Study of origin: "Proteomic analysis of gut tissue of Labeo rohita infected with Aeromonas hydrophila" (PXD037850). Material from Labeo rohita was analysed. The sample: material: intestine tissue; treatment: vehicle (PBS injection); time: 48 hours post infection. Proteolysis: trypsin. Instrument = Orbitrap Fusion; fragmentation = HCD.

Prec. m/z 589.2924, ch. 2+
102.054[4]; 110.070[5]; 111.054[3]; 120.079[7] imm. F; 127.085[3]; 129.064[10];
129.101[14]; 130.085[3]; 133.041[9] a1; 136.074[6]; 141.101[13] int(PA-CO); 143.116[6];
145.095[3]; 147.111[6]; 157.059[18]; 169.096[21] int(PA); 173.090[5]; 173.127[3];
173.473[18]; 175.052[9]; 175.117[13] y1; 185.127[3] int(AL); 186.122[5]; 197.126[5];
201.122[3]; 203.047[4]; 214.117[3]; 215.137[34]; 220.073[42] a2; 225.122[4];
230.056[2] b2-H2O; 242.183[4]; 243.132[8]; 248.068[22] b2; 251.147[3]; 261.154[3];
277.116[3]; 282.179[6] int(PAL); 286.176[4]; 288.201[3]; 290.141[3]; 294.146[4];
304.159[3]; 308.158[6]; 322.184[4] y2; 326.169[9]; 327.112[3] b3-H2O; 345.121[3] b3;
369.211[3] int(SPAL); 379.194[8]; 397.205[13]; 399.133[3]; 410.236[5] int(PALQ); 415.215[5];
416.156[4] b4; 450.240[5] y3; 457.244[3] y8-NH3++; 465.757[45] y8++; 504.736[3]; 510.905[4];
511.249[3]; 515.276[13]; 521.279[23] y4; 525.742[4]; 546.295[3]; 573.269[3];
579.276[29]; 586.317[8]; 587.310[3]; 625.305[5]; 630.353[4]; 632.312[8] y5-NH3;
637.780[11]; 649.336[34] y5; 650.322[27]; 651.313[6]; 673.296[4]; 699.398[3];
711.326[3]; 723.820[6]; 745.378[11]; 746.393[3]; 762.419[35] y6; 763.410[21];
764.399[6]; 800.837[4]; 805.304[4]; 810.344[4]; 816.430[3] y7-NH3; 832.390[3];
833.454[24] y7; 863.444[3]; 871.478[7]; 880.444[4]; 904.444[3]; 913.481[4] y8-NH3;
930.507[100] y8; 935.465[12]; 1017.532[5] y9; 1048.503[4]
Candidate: C[Carbamidomethyl]SPALQAQFR, 0.99
Modifications: carbamidomethylation on C1
Elemental formula: C50H80N16O15S
Monoisotopic mass: 1176.5710 Da
Error: -0.6 ppm
Bonds covered: 9 of 9
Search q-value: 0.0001